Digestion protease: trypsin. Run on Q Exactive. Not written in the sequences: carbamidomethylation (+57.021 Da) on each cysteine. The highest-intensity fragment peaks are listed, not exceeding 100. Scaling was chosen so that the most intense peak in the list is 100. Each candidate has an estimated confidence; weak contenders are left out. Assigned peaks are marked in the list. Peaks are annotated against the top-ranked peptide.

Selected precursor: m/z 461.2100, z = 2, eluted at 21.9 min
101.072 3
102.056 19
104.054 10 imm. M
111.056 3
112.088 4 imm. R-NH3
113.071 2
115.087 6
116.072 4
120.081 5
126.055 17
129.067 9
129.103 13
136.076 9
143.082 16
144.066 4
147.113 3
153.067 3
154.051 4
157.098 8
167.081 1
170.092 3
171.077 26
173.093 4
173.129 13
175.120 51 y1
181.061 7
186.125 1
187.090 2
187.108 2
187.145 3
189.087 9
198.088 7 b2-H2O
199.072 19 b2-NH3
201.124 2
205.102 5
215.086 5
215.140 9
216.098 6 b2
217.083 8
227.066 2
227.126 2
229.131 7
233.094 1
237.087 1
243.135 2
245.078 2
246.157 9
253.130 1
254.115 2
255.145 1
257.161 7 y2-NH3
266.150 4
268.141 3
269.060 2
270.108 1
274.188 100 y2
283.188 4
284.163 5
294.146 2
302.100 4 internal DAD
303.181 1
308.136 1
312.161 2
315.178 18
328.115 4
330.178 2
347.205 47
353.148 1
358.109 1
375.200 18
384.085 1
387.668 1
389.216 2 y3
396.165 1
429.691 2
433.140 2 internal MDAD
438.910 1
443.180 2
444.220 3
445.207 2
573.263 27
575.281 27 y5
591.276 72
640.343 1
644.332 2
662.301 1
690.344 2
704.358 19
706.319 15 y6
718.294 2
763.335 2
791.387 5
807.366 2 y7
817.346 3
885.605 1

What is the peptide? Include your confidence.
NTMDADVR (confidence 99%)
Likely also present: ESIEDTAR, charge 2, m/z 460.72; its peaks: 217.08 (b2), 246.16 (y2), 347.21 (y3), 591.28 (y5), 704.36 (y6), 791.39 (y7)